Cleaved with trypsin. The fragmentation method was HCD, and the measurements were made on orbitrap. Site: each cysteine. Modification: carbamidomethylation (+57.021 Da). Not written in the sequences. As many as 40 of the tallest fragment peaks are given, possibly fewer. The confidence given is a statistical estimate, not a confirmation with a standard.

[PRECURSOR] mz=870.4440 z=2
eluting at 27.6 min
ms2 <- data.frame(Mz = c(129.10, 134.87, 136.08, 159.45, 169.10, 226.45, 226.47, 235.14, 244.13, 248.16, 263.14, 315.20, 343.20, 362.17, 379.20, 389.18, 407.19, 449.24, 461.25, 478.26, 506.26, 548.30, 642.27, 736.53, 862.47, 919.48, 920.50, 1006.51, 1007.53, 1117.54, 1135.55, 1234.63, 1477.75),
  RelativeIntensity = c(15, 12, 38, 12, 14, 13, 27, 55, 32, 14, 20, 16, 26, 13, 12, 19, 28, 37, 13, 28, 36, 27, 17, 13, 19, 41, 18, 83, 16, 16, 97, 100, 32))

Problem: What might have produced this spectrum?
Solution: VYSGVVESGSQVVNSTK
Chance of being right: 0.99

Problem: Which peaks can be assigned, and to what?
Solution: y2+ (248.16) | y4+ (449.24) | y5+ (548.30) | y8+ (862.47) | y9+ (919.48) | y10+ (1006.51) | y11+ (1135.55) | y12+ (1234.63) | y15+ (1477.75) | b2+ (263.14) | b4+ (407.19) | b5+ (506.26) | y1-H2O+ (129.10) | y11-H2O+ (1117.54) | b4-H2O+ (389.18) | a2+ (235.14) | a4+ (379.20) | a5+ (478.26) | internal SGV (244.13) | internal SGVV (343.20) | Imm-Y (136.08)